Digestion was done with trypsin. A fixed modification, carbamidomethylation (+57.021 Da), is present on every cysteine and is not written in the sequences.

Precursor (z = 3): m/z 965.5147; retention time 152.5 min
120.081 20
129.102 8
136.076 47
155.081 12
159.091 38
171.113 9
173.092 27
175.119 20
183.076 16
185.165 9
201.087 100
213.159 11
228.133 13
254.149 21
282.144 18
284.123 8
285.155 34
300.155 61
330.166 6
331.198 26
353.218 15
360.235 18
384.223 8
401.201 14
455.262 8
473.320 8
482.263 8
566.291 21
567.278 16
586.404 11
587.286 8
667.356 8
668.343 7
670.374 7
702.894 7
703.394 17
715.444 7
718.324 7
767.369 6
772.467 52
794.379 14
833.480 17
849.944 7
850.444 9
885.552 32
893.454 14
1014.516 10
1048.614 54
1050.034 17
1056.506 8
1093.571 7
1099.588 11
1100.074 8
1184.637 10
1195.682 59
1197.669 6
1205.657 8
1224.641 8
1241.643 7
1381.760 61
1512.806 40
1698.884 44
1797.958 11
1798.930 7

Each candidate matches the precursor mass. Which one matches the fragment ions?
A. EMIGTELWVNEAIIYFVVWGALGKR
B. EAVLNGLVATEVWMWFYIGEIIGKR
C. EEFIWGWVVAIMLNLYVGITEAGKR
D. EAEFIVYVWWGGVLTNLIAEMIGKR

Answer: B

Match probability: 99%
Fragment annotation: 120.081 is imm F; 136.076 is imm Y; 159.091 is imm W; 171.113 is AV internal; 173.092 is a2; 175.119 is y1; 183.076 is b2-H2O; 185.165 is VL-CO internal; 201.087 is b2; 213.159 is VL internal; 228.133 is LN internal; 282.144 is b3-H2O; 285.155 is LNG internal; 300.155 is b3; 330.166 is TEV internal; 360.235 is y3; 384.223 is VLNG internal; 401.201 is VATE internal; 473.320 is y4; 566.291 is b6-H2O; 567.278 is b6-NH3; 586.404 is y5; 715.444 is y6; 772.467 is y7; 849.944 is y13^2+; 850.444 is y13^2+ iso1; 885.552 is y8; 1014.516 is y16^2+; 1048.614 is y9; 1050.034 is y17^2+; 1184.637 is y20^2+; 1195.682 is y10; 1241.643 is y21^2+; 1381.760 is y11; 1512.806 is y12; 1698.884 is y13; 1797.958 is y14